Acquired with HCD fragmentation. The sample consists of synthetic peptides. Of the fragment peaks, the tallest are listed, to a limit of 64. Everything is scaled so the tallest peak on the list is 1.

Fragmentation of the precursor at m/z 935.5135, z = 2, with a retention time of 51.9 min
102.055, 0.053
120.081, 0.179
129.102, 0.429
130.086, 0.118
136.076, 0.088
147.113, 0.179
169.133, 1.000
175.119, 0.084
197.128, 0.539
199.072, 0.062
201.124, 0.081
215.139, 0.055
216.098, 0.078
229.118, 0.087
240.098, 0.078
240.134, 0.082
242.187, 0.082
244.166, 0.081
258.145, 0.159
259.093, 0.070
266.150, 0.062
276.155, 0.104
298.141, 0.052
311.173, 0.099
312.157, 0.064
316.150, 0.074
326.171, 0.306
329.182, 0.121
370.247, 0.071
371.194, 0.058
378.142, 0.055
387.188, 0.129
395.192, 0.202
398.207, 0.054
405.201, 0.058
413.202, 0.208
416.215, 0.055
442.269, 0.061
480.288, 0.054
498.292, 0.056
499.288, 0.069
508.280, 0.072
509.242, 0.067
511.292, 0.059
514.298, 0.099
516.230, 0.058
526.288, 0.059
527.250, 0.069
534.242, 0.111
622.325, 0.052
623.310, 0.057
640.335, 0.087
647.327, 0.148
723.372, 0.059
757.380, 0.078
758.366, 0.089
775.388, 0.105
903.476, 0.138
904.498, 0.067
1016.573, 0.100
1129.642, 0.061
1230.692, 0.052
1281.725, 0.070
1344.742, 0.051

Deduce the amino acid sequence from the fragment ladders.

The precursor, m/z 935.5135 with charge state 2+, has neutral mass 1869.012 Da.

Here is the y series, read from the C-terminus and starting from water plus a proton (19.018):
y1 147.113: +128.095 = K
y2 276.155: +129.042 = E
y3 405.201: +129.046 = E
y4 534.242: +129.041 = E
y5 647.327: +113.085 = L/I
y6 775.388: +128.061 = Q
y7 903.476: +128.088 = K
y8 1016.573: +113.097 = L/I
y9 1129.642: +113.069 = L/I
y10 1230.692: +101.050 = T
y11 1344.742: +114.050 = N
Interval from the last y ion to the full peptide (MH+): 525.28 = a gap (residues unknown)

b series, reading in from the N-terminus, initial value a proton (1.007):
b2 197.128: +196.121 = tentatively P + V, order unknown
b3 326.171: +129.043 = E
b4 413.202: +87.031 = S
b5 526.288: +113.086 = L/I
b6 640.335: +114.047 = N

From these steps alone: [196.121]ESLNTLLKQLEEEK. Each L may be isoleucine.

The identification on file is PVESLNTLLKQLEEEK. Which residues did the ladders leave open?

196.121 = PV (calculated 196.121)
Calculated mass 1869.010 Da; observed 1869.012 Da.

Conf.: secure
Matched peaks: immonium E 102.055, y1-H2O 129.102, y1-NH3 130.086, y1 147.113, a2 169.133, b2 197.128, int SL 201.124, int TL 215.139, int NT 216.098, int VE 229.118, int LK 242.187, y2-H2O 258.145, int EE 259.093, y2 276.155, int VES-H2O 298.141, int LNT-H2O 311.173, int VES 316.150, b3 326.171, int LNT 329.182, int LKQ 370.247, int QLE 371.194, y3-H2O 387.188, b4-H2O 395.192, y3 405.201, b4 413.202, int SLNT 416.215, int LNTL 442.269, a5 498.292, int KQLE 499.288, b5-H2O 508.280, y4-H2O 516.230, b5 526.288, y4 534.242, b6-H2O 622.325, b6-NH3 623.310, b6 640.335, y5 647.327, b7-H2O 723.372, y6-H2O 757.380, y6-NH3 758.366, y6 775.388, y7 903.476, y8 1016.573, y9 1129.642, y10 1230.692, y11 1344.742